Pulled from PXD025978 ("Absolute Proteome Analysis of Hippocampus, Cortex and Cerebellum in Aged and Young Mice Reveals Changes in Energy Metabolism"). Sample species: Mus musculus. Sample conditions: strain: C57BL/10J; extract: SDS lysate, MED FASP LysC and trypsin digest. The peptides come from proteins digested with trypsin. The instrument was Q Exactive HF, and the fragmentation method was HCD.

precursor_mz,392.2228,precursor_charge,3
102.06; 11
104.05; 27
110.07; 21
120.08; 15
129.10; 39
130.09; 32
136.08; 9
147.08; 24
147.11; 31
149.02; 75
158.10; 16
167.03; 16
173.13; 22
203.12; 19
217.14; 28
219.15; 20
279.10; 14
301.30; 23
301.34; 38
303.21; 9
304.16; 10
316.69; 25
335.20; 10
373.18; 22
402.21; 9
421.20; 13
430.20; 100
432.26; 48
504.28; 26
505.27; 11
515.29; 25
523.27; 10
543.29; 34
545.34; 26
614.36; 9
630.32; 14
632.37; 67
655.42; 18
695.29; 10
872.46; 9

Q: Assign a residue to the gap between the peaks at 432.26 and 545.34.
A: The residue matching the gap of 113.08 is leucine or isoleucine (L/I), residue mass 113.08.

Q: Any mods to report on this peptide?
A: No modification to report.

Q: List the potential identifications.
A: RSEGLSLERK
How sure: secure

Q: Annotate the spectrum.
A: y1 at 147.11; y2 at 303.21; y3 at 432.26; y4 at 545.34; y5 at 632.37; y5++ at 316.69; b3 at 373.18; b4 at 430.20; b5 at 543.29; b6 at 630.32; y1-H2O at 129.10; y1-NH3 at 130.09; y5-H2O at 614.36; a4 at 402.21; a5 at 515.29; imm(E) at 102.06

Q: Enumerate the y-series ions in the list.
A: y1, y2, y3, y4 and y5.

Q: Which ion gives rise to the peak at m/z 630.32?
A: It is b6 at m/z 630.32: the first 6 residues (RSEGLS), charge 1+.

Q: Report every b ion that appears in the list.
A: b3, b4, b5 and b6.

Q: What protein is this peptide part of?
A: Hepatoma-derived growth factor-related protein 2 (Hdgfl2, Q3UMU9), residues 449 to 458.